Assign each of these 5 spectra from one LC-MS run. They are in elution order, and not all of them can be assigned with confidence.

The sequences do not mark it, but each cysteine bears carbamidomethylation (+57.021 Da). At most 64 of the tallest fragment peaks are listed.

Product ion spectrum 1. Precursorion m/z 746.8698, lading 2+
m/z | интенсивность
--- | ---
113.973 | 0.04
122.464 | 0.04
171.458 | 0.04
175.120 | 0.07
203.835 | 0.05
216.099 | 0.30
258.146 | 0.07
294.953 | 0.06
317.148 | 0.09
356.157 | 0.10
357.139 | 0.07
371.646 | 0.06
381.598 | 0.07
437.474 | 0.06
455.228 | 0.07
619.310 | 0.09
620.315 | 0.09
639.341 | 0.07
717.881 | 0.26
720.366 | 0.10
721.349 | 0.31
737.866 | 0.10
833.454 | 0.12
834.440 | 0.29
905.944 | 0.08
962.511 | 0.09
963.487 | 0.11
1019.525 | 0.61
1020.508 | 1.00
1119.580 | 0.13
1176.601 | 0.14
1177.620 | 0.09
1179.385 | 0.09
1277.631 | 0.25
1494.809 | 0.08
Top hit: SQTGVGELTTQ[+0.9840]NTR
Conf.: 70%
Lower-ranked matches: SQTGVGELTTQN[+0.9840]TR (30%)
Same sequence; the site is what is uncertain.
Protein match: Exocyst complex component 4 (EXOC4, Q96A65)
Location: 935-948
Protein's organism: Homo sapiens
Assignments for the leading candidate:
175.120: y1
216.099: b2
258.146: internal TGV
317.148: b3
356.157: b4-H2O
357.139: b4-NH3
455.228: b5-H2O
620.315: y5
721.349: y6
737.866: precursor-H2O^2+
834.440: y7
963.487: y8
1020.508: y9
1119.580: y10
1176.601: y11
1277.631: y12

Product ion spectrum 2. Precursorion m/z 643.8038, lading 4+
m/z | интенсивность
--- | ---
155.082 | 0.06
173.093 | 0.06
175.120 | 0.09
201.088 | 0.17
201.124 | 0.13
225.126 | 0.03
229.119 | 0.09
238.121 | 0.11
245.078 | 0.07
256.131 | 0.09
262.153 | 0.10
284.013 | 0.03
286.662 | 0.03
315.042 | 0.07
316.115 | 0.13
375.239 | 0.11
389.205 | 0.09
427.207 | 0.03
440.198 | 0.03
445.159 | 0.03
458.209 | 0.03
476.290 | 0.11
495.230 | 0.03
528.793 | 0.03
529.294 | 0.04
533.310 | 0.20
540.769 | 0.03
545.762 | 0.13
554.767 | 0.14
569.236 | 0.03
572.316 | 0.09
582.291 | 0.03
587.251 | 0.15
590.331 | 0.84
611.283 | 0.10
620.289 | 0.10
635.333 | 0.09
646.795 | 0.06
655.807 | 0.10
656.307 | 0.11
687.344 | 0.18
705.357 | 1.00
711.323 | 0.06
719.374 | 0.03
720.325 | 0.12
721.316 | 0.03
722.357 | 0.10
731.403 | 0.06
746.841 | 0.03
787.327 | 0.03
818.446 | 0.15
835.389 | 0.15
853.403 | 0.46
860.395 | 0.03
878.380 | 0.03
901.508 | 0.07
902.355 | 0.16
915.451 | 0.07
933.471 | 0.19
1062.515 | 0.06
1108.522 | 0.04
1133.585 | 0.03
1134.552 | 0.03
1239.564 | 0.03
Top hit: LQQHQSMPGTMAEAEDLDGGTLSR
Conf.: 99%
Error: +6.5 ppm
Protein match: Exocyst complex component 1 (EXOC1, Q9NV70)
Location: 539-562
Protein's organism: Homo sapiens
Assignments:
155.082: internal PG
173.093: internal AE-CO
175.120: y1
201.088: internal AE
201.124: internal LS
225.126: b2-NH3
229.119: internal DL
238.121: internal PGT-H2O
245.078: internal ED
256.131: internal PGT
262.153: y2
286.662: y6-H2O^2+
316.115: internal AED
375.239: y3
427.207: b7^2+
445.159: internal EAED
458.209: internal PGTMA
476.290: y4
533.310: y5
545.762: b10-H2O^2+
554.767: b10^2+
572.316: y6-H2O
587.251: internal PGTMAE
590.331: y6
611.283: b11-H2O^2+
620.289: b11^2+
635.333: b5
646.795: b12-H2O^2+
655.807: b12^2+
656.307: b12^2+ isotope
687.344: y7-H2O
705.357: y7
711.323: b13-H2O^2+
720.325: b13^2+
722.357: b6
746.841: b14-H2O^2+
818.446: y8
835.389: b7-H2O
853.403: b7
860.395: y17^2+
915.451: y9-H2O
933.471: y9
1062.515: y10
1108.522: b10
1239.564: b11

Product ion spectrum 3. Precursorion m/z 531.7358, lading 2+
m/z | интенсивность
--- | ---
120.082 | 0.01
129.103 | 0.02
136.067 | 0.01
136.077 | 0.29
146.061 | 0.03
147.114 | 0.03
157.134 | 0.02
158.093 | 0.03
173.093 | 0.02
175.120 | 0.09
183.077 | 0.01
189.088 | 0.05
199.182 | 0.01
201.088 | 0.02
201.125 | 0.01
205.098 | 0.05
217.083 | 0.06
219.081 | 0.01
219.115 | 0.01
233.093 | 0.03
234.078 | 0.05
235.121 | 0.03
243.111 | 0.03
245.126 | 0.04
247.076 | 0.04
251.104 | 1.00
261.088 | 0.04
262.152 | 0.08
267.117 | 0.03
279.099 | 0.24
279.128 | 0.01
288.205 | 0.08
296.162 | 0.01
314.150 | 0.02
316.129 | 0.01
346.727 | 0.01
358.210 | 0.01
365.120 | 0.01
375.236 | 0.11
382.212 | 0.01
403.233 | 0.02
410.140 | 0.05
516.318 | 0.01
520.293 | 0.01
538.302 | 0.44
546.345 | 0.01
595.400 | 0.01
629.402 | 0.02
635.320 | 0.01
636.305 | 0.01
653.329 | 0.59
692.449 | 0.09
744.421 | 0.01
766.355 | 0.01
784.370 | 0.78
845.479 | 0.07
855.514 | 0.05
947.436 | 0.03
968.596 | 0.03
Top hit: N[+0.9840]YMDYLSR
Conf.: 99%
Error: +7.8 ppm
Protein match: Exocyst complex component 1 (EXOC1, Q9NV70)
Location: 409-416
Protein's organism: Homo sapiens
Assignments:
136.077: imm. Y
158.093: y1-NH3
175.120: y1
201.125: internal LS
219.081: internal MD-CO
245.126: y2-NH3
247.076: internal MD
251.104: a2
261.088: b2-H2O
262.152: y2
279.099: b2
358.210: y3-NH3
375.236: y3
410.140: b3
520.293: y4-H2O
538.302: y4
635.320: y5-H2O
636.305: y5-NH3
653.329: y5
766.355: y6-H2O
784.370: y6
947.436: y7

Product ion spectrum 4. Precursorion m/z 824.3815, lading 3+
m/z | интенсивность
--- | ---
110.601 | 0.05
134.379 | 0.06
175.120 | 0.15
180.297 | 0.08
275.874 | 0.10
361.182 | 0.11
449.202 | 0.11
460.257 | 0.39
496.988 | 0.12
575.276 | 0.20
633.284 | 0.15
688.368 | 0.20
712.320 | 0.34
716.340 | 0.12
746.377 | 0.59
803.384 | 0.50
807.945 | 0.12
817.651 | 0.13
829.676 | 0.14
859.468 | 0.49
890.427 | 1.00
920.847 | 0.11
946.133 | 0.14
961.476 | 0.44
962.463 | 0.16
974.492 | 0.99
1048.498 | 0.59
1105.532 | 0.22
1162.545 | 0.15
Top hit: RSQSSSLLDMGNM[+15.9949]SASDLDVADR
Conf.: 98%
Error: +6.6 ppm
Protein match: Exocyst complex component 1 (EXOC1, Q9NV70)
Location: 486-508
Protein's organism: Homo sapiens
Assignments:
175.120: y1
361.182: y3
460.257: y4
575.276: y5
633.284: b6
688.368: y6
712.320: b13^2+
746.377: b7
803.384: y7
859.468: b8
890.427: y8
961.476: y9
974.492: b9
1048.498: y10
1105.532: b10
1162.545: b11

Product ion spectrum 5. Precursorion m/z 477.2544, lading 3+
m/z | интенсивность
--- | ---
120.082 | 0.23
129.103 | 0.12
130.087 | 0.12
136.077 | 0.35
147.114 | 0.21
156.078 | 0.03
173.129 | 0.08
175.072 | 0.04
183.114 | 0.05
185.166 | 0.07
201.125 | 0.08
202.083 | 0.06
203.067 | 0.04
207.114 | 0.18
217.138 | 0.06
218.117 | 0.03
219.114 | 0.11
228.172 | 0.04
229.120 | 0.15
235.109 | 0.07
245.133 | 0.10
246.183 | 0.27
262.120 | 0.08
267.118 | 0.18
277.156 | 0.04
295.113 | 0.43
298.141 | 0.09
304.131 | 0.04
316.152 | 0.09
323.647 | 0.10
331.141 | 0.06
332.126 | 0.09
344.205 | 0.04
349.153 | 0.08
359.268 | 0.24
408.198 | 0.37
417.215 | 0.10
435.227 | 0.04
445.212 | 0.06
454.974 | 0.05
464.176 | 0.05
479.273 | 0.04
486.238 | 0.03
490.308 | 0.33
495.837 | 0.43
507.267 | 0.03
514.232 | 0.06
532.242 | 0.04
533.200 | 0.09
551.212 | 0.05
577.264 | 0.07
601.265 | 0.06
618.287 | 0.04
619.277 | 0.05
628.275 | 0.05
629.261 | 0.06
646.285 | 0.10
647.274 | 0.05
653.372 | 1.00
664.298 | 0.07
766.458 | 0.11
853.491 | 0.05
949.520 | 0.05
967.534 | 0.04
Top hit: IDSFNSLYMLVK
Conf.: 99%
Error: +6.3 ppm
Protein match: Exocyst complex component 1 (EXOC1, Q9NV70)
Location: 604-615
Protein's organism: Homo sapiens
Assignments:
120.082: imm. F
129.103: y1-H2O
130.087: y1-NH3
136.077: imm. Y
147.114: y1
175.072: internal DS-CO
201.125: a2
202.083: internal NS
203.067: internal DS
207.114: internal SF-CO
217.138: internal ML-CO
228.172: y2-H2O
229.120: b2
235.109: internal SF
245.133: internal ML
246.183: y2
262.120: internal FN
267.118: internal YM-CO
277.156: internal LY
295.113: internal YM
298.141: b3-H2O
316.152: b3
331.141: internal SFN-H2O
344.205: internal MLV
349.153: internal SFN
359.268: y3
408.198: internal LYM
445.212: b4-H2O
490.308: y4
507.267: internal YMLV
577.264: b5
646.285: b6-H2O
647.274: b6-NH3
653.372: y5
664.298: b6
766.458: y6
853.491: y7
949.520: y8-H2O
967.534: y8

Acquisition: Sample source (organism): Homo sapiens. For digestion, trypsin was used. The technique used to fragment the peptides was HCD.